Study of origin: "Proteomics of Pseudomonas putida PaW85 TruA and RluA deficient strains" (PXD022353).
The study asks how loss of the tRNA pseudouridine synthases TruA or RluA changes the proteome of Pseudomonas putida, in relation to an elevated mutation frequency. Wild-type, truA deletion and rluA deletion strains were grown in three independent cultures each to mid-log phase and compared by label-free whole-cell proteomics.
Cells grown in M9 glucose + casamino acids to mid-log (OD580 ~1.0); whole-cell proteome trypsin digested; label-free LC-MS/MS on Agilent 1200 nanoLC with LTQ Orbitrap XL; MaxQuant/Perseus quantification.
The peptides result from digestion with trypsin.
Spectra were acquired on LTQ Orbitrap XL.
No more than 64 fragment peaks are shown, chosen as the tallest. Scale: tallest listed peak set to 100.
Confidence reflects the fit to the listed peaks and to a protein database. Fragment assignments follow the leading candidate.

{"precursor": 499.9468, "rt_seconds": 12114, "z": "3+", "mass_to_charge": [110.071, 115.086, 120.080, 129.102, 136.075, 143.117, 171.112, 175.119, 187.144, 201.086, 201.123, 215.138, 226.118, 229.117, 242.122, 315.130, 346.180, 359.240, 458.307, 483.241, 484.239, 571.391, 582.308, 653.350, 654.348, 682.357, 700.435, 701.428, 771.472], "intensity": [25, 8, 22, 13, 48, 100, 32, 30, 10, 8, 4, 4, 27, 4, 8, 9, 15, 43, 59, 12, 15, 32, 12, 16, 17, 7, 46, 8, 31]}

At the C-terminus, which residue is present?
Arginine, written R.

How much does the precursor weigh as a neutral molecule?
By the relation M = (m/z − 1.00728) × 3, M is 1496.819 Da.

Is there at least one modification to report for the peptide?
None to report.

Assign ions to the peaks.
143.117 a2; 171.112 b2; 175.119 y1; 201.086 internal-AE; 315.130 internal-GEQ; 359.240 y3; 458.307 y4; 571.391 y5; 700.435 y6; 771.472 y7

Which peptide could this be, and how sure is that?
GLEGEQLAELVALR
Match confidence: almost certain, 99%
Could also be: none in contention

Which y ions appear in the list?
y1, y3, y4, y5, y6 and y7.